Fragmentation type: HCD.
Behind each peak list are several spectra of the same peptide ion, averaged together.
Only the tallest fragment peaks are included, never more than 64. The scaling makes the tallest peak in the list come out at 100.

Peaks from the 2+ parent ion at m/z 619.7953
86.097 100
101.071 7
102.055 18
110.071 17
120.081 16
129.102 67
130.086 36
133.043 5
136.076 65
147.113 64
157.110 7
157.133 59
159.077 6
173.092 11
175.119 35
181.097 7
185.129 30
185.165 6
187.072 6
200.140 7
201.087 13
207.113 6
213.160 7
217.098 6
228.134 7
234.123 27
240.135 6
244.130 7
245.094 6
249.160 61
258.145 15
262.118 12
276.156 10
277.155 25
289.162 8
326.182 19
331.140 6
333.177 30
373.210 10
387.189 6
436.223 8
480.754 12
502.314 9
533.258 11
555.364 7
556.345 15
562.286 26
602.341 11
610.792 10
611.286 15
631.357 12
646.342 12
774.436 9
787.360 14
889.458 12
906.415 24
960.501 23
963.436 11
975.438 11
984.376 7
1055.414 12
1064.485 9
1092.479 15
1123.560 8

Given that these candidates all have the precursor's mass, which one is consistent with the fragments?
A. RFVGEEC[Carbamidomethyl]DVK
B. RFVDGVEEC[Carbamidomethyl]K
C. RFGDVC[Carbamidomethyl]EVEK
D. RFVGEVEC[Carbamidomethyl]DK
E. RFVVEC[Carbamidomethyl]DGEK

Choice E, RFVVEC[Carbamidomethyl]DGEK. Totals of matched b and y ions: 2 for A, 2 for B, 4 for C, 2 for D and 8 for E.

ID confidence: 0.99
What each peak is:
147.113  y_1
276.156  y_2
333.177  y_3
502.314  b_4
631.357  b_5
906.415  b_7
963.436  b_8
1092.479  b_9
129.102  y_1-H2O
130.086  y_1-NH3
258.145  y_2-H2O
387.189  b_6-H2O++
1064.485  a_9
610.792  precursor-H2O++
611.286  precursor-NH3++
102.055  imm. E
120.081  imm. F
133.043  imm. C(cam)